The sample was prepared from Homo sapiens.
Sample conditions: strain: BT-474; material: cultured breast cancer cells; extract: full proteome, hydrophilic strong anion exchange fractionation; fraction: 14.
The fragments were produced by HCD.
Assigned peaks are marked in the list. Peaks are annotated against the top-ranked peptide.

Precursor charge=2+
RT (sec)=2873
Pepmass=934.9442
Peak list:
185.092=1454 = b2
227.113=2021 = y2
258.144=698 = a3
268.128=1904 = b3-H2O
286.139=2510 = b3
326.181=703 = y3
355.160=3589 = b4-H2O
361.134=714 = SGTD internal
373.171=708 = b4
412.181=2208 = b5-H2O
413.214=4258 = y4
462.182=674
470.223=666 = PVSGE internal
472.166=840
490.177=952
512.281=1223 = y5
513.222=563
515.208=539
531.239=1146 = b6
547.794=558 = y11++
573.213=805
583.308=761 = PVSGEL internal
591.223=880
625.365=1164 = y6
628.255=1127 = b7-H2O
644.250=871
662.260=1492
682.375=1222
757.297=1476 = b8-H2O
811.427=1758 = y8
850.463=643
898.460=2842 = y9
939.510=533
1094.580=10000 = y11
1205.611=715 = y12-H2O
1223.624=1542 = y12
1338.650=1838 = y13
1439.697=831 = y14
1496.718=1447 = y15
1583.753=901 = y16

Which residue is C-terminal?
Histidine, H.

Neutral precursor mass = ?
1867.874 Da, the result of (m/z minus 1.00728) times 2.

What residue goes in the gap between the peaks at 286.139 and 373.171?
The observed gap, 87.032, agrees with the residue mass of serine (S), 87.032.

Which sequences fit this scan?
(+42.01)-AATSGTDEPVSGELVSVAH, 99%

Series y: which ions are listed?
y2, y3, y4, y5, y6, y8, y9, y11, y12, y13, y14, y15 and y16.

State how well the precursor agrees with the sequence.
Error -3.3 ppm vs. calculated m/z 934.9473.

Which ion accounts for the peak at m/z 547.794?
Ion: y11++. m/z: 547.794. Corresponds to the last 11 residues (PVSGELVSVAH), charge 2+.

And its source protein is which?
Protein PBDC1 (PBDC1, Q9BVG4), residues 2 to 20.